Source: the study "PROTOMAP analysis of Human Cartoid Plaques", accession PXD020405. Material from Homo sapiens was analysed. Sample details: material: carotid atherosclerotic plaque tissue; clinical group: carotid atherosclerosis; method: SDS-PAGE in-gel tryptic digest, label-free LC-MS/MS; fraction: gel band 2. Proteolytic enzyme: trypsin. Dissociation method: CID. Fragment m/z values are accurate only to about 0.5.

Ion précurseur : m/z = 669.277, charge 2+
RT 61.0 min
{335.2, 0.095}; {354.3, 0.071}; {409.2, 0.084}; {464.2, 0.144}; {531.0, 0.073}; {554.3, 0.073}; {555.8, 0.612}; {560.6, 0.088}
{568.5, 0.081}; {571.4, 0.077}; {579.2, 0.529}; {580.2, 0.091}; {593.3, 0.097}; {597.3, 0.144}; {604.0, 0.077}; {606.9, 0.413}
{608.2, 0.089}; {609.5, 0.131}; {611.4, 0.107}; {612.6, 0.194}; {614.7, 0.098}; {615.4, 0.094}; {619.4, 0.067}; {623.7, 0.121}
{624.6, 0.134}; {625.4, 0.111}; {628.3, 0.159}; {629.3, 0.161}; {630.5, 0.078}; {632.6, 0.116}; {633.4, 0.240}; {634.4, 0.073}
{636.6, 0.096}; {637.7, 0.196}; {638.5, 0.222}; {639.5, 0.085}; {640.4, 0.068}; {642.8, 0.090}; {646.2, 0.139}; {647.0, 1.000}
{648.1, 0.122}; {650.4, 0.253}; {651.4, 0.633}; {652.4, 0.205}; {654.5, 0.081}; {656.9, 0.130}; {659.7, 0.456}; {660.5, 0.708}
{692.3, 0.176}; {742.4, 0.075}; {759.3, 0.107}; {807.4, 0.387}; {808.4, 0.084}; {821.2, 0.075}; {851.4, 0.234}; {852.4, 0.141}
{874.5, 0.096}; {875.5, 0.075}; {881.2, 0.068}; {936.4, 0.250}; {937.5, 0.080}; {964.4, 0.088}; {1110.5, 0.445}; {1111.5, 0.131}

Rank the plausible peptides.
LNC[+71.0371]EDIDEC[+57.0215]R 0.90

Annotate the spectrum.
y2 at 335.2, y3 at 464.2, y8++ at 555.8, y4 at 579.2, y4 isotope at 580.2, b5-H2O at 628.3, b5-NH3 at 629.3, b5 at 646.2, parent-H2O++ at 660.5, y5 at 692.3, b6-NH3 at 742.4, b6 at 759.3, y6 at 807.4, y6 isotope at 808.4, b7 at 874.5, y7 at 936.4, y7 isotope at 937.5, y8 at 1110.5, y8 isotope at 1111.5